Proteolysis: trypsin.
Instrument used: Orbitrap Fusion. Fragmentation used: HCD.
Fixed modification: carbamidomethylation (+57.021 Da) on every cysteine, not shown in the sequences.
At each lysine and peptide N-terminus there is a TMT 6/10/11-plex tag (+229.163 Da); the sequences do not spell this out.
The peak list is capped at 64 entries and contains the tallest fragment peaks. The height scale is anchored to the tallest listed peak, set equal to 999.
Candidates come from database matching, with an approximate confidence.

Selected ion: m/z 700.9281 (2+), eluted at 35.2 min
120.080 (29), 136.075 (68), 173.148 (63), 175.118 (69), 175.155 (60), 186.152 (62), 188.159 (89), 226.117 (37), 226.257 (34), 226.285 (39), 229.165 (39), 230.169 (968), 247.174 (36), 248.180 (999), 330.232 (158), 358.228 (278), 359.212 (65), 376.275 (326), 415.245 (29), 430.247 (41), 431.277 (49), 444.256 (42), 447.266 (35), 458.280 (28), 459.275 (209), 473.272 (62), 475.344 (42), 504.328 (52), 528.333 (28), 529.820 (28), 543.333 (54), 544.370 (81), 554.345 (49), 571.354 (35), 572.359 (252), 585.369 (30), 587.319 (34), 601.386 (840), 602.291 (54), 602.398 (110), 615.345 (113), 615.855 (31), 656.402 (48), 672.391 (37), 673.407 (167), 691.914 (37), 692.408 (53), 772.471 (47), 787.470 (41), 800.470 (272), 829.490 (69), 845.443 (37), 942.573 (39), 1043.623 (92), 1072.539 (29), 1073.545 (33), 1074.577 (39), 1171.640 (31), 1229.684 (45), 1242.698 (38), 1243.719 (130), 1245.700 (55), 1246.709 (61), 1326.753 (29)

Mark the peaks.
| m/z | ion |
|---|---|
| 226.12 | int. PQ |
| 230.17 | tag ion |
| 330.23 | a1+ |
| 358.23 | b1+ |
| 376.28 | y1+ |
| 431.28 | a2+ |
| 459.28 | b2+ |
| 504.33 | y2+ |
| 554.35 | b3-H2O+ |
| 572.36 | b3+ |
| 601.39 | y3+ |
| 692.41 | parent-NH3++ |
| 772.47 | a5+ |
| 800.47 | b5+ |
| 829.49 | y5+ |
| 942.57 | y6+ |
| 1043.62 | y7+ |

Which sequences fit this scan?
QTLEVPQK, 98%

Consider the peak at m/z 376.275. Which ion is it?
The peak at m/z 376.275 belongs to y1+, i.e. the last residue (K), charge 1+.

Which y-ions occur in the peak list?
y1, y2, y3, y5, y6 and y7.

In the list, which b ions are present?
b1, b2, b3 and b5.